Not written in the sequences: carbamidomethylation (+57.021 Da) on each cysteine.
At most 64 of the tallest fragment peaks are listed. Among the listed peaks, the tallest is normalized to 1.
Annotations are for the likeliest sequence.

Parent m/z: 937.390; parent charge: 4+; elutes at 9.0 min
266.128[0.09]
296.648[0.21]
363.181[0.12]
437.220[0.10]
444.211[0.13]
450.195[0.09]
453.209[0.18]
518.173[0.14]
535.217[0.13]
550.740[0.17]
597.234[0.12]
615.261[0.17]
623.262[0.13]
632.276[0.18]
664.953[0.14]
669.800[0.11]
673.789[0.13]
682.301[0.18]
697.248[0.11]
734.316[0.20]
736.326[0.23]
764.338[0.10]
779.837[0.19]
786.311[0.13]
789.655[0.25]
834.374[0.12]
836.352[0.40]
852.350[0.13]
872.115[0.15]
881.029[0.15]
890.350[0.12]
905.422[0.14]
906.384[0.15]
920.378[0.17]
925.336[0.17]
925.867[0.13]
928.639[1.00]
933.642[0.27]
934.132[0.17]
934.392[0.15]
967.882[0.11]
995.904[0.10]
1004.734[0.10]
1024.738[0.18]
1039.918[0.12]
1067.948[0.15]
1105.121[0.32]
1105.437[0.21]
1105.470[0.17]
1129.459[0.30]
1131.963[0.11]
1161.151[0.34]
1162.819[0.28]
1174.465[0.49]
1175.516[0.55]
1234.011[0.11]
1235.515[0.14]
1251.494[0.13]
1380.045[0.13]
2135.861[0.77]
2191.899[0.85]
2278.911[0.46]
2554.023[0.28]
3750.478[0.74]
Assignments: 266.13 = b3, 363.18 = b4, 444.21 = b10-H2O++, 453.21 = b10++, 632.28 = b14-NH3++, 682.30 = b15-H2O++, 736.33 = y7, 834.37 = b9, 881.03 = y28+++, 890.35 = y9-H2O, 905.42 = b10, 995.90 = y20++, 1067.95 = y22++, 1161.15 = y37+++, 1174.47 = y11, 1175.52 = b13-H2O, 1234.01 = y26++, 2191.90 = y23, 2278.91 = y24, 2554.02 = y27
Best candidate: AGHPPESSAASNSSTSSGGSGTGAGSRDDEHGDGQDSSSR
Assignment confidence: 0.90
Competing matches: none in contention
Modifications: none | Elemental formula: C141H220N52O69 | Calculated mass: 3745.5305 Da | Matched intensity: 35% | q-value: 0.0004 | Protein match: Uncharacterized protein (CHLRE_12g541950v5, A0A2K3D6U2) | Residues: 387-426 | Observed mass: 3745.531 Da | Residues whose order the peaks leave open: A1-H3, P5-A9, S11-N12, T15-S16, G19-S20, G21-D29, E30-D33, G34-R40

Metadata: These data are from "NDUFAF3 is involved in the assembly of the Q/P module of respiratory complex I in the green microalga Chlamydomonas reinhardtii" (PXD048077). The sample was sourced from Chlamydomonas reinhardtii. The proteins were cleaved with trypsin. Instrument | Q Exactive.